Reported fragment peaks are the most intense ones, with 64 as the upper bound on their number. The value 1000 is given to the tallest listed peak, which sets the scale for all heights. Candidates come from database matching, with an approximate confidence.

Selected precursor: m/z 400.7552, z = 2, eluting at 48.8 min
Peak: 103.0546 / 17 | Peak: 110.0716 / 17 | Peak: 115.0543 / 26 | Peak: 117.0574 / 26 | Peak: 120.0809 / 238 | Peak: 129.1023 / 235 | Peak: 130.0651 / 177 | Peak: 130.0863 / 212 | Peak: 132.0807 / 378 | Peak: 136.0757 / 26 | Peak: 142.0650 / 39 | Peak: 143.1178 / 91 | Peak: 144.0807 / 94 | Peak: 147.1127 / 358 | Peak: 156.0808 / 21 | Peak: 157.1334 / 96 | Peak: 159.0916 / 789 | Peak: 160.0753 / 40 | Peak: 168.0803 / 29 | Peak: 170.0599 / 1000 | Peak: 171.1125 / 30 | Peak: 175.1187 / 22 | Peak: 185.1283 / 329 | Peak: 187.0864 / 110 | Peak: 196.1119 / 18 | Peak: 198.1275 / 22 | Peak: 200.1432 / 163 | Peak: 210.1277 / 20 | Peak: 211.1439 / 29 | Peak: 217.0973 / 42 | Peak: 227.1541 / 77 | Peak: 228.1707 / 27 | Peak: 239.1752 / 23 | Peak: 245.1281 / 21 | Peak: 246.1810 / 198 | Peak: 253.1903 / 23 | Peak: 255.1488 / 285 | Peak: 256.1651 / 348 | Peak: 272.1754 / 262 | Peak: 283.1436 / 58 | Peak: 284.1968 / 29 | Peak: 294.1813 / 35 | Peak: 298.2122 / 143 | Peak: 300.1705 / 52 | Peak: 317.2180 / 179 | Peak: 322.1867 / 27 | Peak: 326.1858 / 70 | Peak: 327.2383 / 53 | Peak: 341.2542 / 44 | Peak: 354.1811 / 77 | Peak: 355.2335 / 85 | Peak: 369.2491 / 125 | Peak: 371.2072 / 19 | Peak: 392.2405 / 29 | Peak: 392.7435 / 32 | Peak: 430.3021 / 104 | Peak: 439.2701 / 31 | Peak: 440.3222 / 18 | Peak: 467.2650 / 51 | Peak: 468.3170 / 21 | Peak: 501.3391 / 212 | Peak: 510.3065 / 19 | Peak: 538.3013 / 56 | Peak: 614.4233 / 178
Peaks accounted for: 147.1127 y1, 246.1810 y2, 317.2180 y3, 430.3021 y4, 501.3391 y5, 614.4233 y6, 300.1705 b2, 371.2072 b3, 129.1023 y1-H2O, 130.0863 y1-NH3, 228.1707 y2-H2O, 272.1754 a2, 392.2405 precursor-NH3++, 256.1651 internal ALA, 284.1968 internal LAV, 298.2122 internal LAL, 355.2335 internal ALAV, 369.2491 internal LALA, 159.0916 immonium W
Match: WLALAVK
Reliability: firm
Elemental formula: C40H65N9O8 | Matched intensity: 47% | Cleavages seen: 6 of 6 | Source protein: DUF1400 domain-containing protein (Synpcc7942_0391, Q31R96) | Position in protein: 441-447 | Protein's organism: Synechococcus elongatus | Neutral mass: 799.496 Da | Residues whose order the peaks leave open: none

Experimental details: The sample was sourced from Synechococcus elongatus PCC 7942 = FACHB-805. The sample: strain: PCC 7942; material: isolated thylakoid membranes; genotype: wild type; medium: BG11; treatment: growth light (40 µmol photons m-2 s-1); time: 14 days. The digest was prepared with trypsin. Data were collected on Q Exactive.